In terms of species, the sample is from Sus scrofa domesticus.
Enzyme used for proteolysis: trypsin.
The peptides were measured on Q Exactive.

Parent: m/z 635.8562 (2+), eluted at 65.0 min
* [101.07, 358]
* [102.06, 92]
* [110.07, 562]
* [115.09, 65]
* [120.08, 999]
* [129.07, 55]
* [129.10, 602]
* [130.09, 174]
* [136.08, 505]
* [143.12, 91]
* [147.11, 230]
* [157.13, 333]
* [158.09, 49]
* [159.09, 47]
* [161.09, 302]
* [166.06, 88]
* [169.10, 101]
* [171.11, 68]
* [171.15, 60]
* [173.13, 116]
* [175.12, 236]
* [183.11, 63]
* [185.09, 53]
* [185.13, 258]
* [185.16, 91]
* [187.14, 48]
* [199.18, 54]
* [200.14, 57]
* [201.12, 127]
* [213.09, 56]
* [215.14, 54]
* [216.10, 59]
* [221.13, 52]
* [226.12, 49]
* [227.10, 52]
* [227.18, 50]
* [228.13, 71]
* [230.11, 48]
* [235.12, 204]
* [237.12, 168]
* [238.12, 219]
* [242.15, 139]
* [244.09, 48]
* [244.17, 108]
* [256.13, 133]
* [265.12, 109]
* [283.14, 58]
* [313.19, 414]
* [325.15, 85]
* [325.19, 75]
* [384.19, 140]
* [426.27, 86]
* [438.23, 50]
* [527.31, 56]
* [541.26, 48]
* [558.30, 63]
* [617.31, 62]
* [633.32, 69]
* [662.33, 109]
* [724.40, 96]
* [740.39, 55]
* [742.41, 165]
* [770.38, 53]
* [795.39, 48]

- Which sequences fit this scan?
  #1 AIQLTQSPASLAA: 99%

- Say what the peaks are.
  161.09 y2, 185.13 b2, 313.19 b3, 426.27 b4, 742.41 b7, 724.40 b7-H2O, 157.13 a2, 101.07 imm Q